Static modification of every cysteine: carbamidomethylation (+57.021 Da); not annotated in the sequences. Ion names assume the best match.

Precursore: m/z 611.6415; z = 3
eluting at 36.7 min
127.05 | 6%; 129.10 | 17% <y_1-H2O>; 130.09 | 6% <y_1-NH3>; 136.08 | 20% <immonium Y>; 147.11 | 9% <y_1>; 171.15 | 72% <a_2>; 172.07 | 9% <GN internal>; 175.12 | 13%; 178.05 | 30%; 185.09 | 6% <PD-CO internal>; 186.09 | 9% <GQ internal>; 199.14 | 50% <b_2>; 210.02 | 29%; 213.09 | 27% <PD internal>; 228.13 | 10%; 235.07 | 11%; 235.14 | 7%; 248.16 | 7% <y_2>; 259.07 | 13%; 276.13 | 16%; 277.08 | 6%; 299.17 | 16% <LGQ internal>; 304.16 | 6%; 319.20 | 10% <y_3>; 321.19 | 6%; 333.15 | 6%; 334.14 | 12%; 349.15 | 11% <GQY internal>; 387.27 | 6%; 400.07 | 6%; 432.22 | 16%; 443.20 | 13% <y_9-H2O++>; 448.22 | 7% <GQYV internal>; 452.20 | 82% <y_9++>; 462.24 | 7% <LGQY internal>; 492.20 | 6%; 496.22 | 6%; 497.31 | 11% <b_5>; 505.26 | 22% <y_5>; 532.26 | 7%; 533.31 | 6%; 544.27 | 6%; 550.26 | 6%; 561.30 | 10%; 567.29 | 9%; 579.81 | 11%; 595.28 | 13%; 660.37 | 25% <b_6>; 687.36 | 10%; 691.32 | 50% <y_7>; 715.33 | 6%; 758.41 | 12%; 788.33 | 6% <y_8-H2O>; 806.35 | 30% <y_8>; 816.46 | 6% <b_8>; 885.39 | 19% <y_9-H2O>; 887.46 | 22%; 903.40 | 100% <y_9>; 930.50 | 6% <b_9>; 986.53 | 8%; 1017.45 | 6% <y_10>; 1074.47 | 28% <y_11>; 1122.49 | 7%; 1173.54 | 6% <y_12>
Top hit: VVLGQYVGNPDGEGEATK (prob. 99%)
Modified residues: none
Elemental formula: C79H125N21O29
Theoretical neutral mass: 1831.8952 Da
Precursor error: +4.1 ppm
Backbone bonds with an ion: 12 of 17
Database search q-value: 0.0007
Neutral mass: 1831.903 Da
Termini: one end was not made by the enzyme

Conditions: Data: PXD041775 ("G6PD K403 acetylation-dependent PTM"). Biological source: Homo sapiens. Recorded for this sample: strain: HEK293T; material: immunoprecipitated Flag-tagged G6PD (gel band); extract: anti-Flag immunoprecipitation, in-gel tryptic digest. Protease used: trypsin. Which instrument and fragmentation? Q Exactive and HCD.